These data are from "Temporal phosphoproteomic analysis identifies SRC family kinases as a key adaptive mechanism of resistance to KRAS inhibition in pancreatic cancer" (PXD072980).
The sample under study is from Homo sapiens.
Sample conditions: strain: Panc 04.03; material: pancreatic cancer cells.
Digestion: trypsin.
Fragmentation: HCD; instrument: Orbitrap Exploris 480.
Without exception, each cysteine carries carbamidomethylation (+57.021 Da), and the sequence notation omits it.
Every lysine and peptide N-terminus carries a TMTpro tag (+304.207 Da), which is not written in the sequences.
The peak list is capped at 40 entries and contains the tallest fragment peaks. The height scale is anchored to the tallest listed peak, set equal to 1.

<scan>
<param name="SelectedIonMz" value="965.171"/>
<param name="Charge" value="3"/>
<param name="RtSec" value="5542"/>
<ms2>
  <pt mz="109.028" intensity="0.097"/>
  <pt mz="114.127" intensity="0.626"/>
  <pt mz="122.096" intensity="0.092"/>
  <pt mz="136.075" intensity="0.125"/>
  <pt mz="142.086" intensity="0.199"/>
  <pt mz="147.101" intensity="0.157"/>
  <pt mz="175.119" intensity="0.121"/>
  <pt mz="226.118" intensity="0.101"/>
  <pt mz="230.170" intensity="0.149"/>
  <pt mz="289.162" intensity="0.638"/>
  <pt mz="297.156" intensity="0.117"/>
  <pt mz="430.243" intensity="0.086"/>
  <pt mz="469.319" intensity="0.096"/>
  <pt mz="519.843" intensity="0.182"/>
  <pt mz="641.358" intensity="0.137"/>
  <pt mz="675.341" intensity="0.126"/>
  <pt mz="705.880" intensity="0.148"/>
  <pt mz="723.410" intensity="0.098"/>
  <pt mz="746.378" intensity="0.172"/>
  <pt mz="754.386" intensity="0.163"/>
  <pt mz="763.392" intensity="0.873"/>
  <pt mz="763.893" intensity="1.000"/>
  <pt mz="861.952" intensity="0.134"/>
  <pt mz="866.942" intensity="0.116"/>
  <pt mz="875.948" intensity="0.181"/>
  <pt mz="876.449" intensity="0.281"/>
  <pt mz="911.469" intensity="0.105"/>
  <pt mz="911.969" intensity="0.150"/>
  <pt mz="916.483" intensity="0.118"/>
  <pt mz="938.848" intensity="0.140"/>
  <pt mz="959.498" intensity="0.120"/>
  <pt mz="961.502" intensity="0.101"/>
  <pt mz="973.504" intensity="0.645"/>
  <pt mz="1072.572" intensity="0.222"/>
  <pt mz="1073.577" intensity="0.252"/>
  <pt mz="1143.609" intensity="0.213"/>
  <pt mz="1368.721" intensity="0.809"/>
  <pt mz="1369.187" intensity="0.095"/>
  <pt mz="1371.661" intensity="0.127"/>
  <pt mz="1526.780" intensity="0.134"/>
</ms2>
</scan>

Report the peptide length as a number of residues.
21 residues.

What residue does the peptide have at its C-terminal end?
Arginine (R).

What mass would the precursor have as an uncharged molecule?
A neutral mass of 2892.491 Da follows from (m/z − 1.00728) × 3.

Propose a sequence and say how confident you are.
KTVTY(+79.97)EDPQAVGGLASALDNR
Probability correct: 99%

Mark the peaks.
m/z 763.893: b(7)++ 13C
m/z 763.392: b(7)++
m/z 1368.721: y(14)
m/z 973.504: y(10)
m/z 289.162: y(2)
m/z 876.449: b(9)++ 13C
m/z 1073.577: y(11) 13C
m/z 1072.572: y(11)
m/z 1143.609: y(12)
m/z 519.843: b(4)++
m/z 875.948: b(9)++
m/z 746.378: y(7)
m/z 754.386: b(7)-H2O++
m/z 911.969: b(10)++ 13C
m/z 705.880: b(6)++
m/z 641.358: b(5)++
m/z 675.341: y(6)
m/z 136.075: imm Y
m/z 175.119: y(1)
m/z 959.498: p-NH3+++
m/z 916.483: y(9)
m/z 297.156: int PQA
m/z 866.942: b(9)-H2O++
m/z 911.469: b(10)++
m/z 226.118: int PQ
m/z 469.319: b(3)++